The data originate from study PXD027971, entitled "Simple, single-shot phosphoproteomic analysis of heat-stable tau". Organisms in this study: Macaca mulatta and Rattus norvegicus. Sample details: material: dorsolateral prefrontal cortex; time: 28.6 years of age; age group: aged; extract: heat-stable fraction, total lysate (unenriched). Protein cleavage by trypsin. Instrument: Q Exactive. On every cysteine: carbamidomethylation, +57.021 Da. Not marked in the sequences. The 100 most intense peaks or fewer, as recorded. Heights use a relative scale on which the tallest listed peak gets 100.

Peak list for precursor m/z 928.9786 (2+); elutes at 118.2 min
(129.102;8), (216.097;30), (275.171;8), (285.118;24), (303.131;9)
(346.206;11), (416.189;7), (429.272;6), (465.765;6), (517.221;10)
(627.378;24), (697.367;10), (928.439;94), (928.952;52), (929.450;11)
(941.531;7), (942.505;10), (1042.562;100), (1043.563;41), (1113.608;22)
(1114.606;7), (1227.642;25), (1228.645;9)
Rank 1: SQSVDINAPGFNPLAAAGK 99%
Theoretical neutral mass: 1855.9428 Da
Matched intensity: 63%
Cleavages seen: 9 of 18
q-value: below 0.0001
Precursor neutral mass: 1855.943 Da
Peak identities: 129.102 y1-H2O; 216.097 b2; 275.171 y3; 285.118 b3-H2O; 303.131 b3; 346.206 y4; 416.189 int. PGFN; 517.221 b5; 627.378 y7; 1042.562 y11; 1043.563 y11 13C; 1113.608 y12; 1114.606 y12 13C; 1227.642 y13; 1228.645 y13 13C